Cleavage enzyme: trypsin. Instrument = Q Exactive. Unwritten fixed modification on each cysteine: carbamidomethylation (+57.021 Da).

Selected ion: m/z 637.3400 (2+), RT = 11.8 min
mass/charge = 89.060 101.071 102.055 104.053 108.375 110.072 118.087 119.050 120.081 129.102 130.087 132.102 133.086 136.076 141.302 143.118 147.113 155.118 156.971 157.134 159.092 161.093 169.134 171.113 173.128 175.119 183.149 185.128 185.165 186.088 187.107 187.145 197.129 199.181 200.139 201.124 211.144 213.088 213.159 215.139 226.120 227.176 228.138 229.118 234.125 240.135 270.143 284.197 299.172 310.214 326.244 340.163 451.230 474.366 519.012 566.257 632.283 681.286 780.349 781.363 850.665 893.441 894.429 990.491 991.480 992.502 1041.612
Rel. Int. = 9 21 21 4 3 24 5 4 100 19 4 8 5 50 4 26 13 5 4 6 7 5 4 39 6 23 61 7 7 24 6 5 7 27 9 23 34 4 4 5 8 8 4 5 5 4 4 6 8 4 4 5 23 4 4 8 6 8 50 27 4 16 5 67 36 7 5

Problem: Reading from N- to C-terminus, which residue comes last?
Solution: That is arginine (R).

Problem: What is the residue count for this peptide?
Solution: The peptide is 11 residues long.

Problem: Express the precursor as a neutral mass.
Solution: 1272.665 Da, i.e. (m/z − 1.00728) × 2.

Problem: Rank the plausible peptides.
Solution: GLLPIVDDFER
Confidence: good

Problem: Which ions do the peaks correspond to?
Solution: 102.055 is imm E | 120.081 is imm F | 143.118 is a2 | 171.113 is b2 | 175.119 is y1 | 284.197 is b3 | 310.214 is int(PIV) | 451.230 is y3 | 566.257 is y4 | 681.286 is y5 | 780.349 is y6 | 893.441 is y7 | 990.491 is y8

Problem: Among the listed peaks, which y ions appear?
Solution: y1, y3, y4, y5, y6, y7 and y8.

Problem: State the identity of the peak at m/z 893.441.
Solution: Identity of m/z 893.441: y7 - the last 7 residues (IVDDFER), charge 1+.

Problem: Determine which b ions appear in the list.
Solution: b2 and b3.

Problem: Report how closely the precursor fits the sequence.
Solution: The calculated m/z comes out at 637.3430, for an error of -4.7 ppm.